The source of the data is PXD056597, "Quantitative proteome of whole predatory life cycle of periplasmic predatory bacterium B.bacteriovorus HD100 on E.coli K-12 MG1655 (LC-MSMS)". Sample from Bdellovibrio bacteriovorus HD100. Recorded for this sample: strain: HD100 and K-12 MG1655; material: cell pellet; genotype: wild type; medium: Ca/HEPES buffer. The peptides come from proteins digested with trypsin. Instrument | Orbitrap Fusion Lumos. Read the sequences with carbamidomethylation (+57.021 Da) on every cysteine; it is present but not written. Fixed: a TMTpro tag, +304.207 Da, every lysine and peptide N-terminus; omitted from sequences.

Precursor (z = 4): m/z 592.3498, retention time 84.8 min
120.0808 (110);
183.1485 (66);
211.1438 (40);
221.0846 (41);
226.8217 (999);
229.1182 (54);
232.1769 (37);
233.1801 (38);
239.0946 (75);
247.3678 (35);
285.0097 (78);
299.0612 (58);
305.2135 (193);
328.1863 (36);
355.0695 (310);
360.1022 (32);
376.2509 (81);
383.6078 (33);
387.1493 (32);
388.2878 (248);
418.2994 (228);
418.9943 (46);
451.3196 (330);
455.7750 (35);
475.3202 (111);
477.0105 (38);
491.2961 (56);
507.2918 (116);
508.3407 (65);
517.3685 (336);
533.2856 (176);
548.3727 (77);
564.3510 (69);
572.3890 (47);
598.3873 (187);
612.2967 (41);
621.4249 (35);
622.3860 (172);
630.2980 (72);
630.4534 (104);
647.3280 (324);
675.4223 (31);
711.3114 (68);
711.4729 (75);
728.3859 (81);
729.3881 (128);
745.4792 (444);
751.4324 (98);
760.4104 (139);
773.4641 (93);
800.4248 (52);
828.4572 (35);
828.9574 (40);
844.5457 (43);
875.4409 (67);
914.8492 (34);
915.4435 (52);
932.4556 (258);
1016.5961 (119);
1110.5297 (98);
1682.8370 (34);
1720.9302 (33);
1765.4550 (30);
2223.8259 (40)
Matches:
  LGFEEDDLKLFK (prob. 0.99)
Calculated monoisotopic mass: 2365.3715 Da; Matched intensity: 24%; Source protein: Type IV pilus biogenesis protein PilB (pilB, Q6MMW4); Protein positions: 298-309; Organism: Bdellovibrio bacteriovorus; Measured neutral mass: 2365.370 Da
Assigned peaks:
mz,ion
120.08,imm(F)
305.21,intact tag
360.10,int. EDD
418.30,b1
451.32,y1
475.32,b2
572.39,y4²⁺
598.39,y2
622.39,b3
711.47,y3
751.43,b4
828.46,b9²⁺
828.96,b9²⁺ iso1
1110.53,b7